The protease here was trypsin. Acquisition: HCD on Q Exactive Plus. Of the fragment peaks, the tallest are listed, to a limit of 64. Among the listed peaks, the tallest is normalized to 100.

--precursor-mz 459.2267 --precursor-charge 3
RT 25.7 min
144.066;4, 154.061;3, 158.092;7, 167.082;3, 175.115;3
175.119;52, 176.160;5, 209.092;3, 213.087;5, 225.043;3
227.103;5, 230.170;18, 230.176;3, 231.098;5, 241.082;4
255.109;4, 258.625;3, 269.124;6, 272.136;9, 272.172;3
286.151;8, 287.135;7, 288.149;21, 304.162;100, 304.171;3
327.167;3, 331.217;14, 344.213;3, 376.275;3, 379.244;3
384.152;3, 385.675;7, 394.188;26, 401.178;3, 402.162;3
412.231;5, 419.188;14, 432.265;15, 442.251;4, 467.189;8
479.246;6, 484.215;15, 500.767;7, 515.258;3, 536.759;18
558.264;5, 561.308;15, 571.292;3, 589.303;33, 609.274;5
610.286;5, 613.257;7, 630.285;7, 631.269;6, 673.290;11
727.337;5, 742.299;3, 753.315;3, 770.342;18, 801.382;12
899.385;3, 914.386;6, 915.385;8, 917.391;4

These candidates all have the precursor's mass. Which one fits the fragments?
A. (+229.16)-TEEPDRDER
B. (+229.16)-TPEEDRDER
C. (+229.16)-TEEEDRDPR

A - (+229.16)-TEEPDRDER. The matched b and y ions number 10 for A, 8 for B and 5 for C.

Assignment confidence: 0.99
Interpreted peaks: y1-NH3 = 158.092 | y1 = 175.119 | internal EP-H2O = 209.092 | internal PD = 213.087 | internal EP = 227.103 | intact tag = 230.170 | internal DR = 272.136 | y2-H2O = 286.151 | y2-NH3 = 287.135 | y4++ = 288.149 | y2 = 304.162 | b1 = 331.217 | y6-NH3++ = 385.675 | y6++ = 394.188 | y3-H2O = 401.178 | y3-NH3 = 402.162 | y3 = 419.188 | a2 = 432.265 | b2-H2O = 442.251 | b6++ = 479.246 | internal PDRD = 484.215 | b7++ = 536.759 | y4-NH3 = 558.264 | a3 = 561.308 | b3-H2O = 571.292 | b3 = 589.303 | internal PDRDE = 613.257 | y5-NH3 = 673.290 | y6-NH3 = 770.342 | b5 = 801.382 | y7-NH3 = 899.385